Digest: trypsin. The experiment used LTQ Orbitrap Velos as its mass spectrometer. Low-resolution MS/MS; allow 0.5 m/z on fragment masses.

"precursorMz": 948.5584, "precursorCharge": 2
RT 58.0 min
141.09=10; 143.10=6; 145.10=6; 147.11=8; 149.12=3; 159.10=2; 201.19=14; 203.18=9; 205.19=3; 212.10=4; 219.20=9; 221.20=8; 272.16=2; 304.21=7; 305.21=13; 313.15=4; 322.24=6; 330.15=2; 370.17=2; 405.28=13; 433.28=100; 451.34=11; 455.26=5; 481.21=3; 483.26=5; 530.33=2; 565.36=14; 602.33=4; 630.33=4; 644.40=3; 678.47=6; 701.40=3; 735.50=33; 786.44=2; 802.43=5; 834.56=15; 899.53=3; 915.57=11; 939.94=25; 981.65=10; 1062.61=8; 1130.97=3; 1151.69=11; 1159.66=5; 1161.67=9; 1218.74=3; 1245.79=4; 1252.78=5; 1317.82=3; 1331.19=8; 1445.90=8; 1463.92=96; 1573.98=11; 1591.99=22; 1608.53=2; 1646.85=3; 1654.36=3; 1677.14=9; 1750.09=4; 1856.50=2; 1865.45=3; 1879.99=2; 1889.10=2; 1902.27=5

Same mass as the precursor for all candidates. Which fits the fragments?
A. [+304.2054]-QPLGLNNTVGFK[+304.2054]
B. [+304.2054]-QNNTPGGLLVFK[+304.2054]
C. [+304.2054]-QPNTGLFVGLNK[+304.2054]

Candidate C.

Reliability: 99%
Explained peaks:
mz,ion
405.28,a(1)
433.28,b(1)
451.34,y(1)
530.33,b(2)
565.36,y(2)
644.40,b(3)
678.47,y(3)
735.50,y(4)
802.43,b(5)
834.56,y(5)
915.57,b(6)
981.65,y(6)
1062.61,b(7)
1151.69,y(8)
1161.67,b(8)
1218.74,b(9)
1252.78,y(9)
1445.90,b(11) or y(11)-H2O
1463.92,y(11)